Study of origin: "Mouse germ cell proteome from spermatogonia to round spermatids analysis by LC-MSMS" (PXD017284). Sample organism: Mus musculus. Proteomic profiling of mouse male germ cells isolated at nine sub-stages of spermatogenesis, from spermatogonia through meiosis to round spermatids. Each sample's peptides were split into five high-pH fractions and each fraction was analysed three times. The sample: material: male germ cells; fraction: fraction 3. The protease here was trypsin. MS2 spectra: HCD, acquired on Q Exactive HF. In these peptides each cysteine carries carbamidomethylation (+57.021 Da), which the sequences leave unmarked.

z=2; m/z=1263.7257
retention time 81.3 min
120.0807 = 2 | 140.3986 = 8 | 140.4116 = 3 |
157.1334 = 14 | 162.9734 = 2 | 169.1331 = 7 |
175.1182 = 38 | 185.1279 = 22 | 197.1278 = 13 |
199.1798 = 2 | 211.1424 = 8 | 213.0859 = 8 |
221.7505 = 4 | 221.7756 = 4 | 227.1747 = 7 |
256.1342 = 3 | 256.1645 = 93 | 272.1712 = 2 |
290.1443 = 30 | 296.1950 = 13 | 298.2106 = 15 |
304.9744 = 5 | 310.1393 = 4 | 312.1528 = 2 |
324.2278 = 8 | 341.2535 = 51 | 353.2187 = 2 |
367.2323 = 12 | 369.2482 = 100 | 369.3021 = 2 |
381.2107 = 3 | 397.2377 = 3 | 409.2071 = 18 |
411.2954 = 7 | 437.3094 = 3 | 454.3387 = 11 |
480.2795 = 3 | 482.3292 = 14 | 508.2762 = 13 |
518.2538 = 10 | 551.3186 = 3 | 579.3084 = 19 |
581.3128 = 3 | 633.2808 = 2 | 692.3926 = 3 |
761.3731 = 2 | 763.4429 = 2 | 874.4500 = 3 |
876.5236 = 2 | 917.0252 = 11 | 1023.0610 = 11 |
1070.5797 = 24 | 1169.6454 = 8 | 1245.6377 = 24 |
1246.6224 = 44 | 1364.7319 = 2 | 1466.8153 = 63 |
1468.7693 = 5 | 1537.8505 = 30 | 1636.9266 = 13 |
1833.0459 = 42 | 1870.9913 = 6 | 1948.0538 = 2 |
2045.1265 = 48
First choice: LAAIIPDPVVAPSIVPVLKDEVDR, 99%
Theoretical neutral mass: 2525.4469 Da | Precursor mass error: -4.0 ppm | Share of listed intensity explained: 84% | Cleavages seen: 17 of 23 | Precursor neutral mass: 2525.437 Da | Order taken from the database: L1-A2, P8-V9, P12-I14, P16-V17, E21-V22
Peak identities:
mz,ion
157.1334,a2
169.1331,internal-PV-CO
175.1182,y1
185.1279,b2
197.1278,internal-PV
199.1798,internal-II-CO
211.1424,internal-IP
213.0859,internal-PD
227.1747,internal-II
256.1645,b3
290.1443,y2
296.1950,internal-PVV
298.2106,internal-AII
310.1393,internal-PDP
312.1528,internal-DPV
324.2278,internal-IIP
341.2535,a4
367.2323,internal-PVVA
369.2482,b4
409.2071,internal-PDPV
454.3387,a5
482.3292,b5
508.2762,internal-PDPVV
518.2538,y4
551.3186,internal-PVVAPS
579.3084,internal-PDPVVA
633.2808,y5
761.3731,y6
874.4500,y7
917.0252,y17++
1023.0610,y19++
1070.5797,y9
1169.6454,y10
1466.8153,y13
1537.8505,y14
1636.9266,y15
1833.0459,y17
1948.0538,y18
2045.1265,y19